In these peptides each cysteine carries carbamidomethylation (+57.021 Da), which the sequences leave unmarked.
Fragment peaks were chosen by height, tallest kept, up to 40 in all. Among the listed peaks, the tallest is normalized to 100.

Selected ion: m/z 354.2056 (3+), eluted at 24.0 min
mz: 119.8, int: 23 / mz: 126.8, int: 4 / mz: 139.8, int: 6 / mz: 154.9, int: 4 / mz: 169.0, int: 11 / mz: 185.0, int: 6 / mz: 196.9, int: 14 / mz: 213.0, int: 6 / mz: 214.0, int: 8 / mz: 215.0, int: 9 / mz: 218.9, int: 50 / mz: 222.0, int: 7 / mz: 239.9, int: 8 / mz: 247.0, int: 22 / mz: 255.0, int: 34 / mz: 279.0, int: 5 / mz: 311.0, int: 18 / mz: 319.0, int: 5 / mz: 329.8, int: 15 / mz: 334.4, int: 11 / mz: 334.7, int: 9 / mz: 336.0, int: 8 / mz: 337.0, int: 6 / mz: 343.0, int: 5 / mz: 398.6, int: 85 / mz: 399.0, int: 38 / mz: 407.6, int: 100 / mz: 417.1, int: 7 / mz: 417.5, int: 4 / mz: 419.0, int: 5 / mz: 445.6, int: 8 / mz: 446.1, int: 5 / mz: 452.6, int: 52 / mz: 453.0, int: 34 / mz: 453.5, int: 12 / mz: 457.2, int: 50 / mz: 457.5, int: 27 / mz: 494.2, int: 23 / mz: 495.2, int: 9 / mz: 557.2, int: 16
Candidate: FVEKPALEK
Confidence: confident
Elemental formula: C50H81N11O14 | Theoretical neutral mass: 1059.5964 Da | Precursor error: -1.4 ppm | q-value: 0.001 | Residues whose order the peaks leave open: E3-K4, P5-K9
Fragment ions: 557.2 is y5, 407.6 is y7++, 457.2 is y8++, 247.0 is b2, 334.4 is y6-H2O++

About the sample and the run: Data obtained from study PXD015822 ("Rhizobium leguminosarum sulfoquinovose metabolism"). The sample material stems from Rhizobium cf. leguminosarum. Recorded for this sample: material: whole cell lysate; treatment: sulfoquinovose. Proteolysis was carried out with trypsin. MS2 spectra: CID, acquired on LTQ Orbitrap Elite. Fragments were measured at unit resolution, so match them within 0.5 m/z.